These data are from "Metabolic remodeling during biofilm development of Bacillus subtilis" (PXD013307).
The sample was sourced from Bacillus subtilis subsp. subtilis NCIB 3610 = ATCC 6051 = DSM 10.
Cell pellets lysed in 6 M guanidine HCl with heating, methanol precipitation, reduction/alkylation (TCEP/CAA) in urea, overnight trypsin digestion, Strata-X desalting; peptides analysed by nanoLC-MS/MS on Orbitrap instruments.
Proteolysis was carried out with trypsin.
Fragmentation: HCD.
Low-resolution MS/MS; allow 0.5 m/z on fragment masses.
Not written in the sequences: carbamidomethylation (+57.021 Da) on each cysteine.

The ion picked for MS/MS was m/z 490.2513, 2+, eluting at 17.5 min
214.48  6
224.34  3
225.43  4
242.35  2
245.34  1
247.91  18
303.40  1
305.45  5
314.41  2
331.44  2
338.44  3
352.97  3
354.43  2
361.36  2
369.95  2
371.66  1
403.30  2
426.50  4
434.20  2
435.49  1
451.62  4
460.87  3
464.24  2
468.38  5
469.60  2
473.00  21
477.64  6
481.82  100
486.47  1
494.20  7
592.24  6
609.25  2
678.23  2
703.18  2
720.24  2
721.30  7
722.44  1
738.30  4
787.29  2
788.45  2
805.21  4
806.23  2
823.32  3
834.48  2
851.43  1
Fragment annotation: 494.20 y3; 592.24 y4-NH3; 609.25 y4; 721.30 y5-NH3; 722.44 y5-NH3 13C; 738.30 y5; 805.21 b6; 806.23 b6 13C
Candidates, best first: {"QLEDYRR": "99%"}
Error: -0.3 ppm | Share of listed intensity explained: 13% | Bond coverage: 4 of 6 | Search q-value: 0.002 | Taxon: Bacillus subtilis | Precursor neutral mass: 978.488 Da | Residues the ladder does not order: Q1-L2, Y5-R6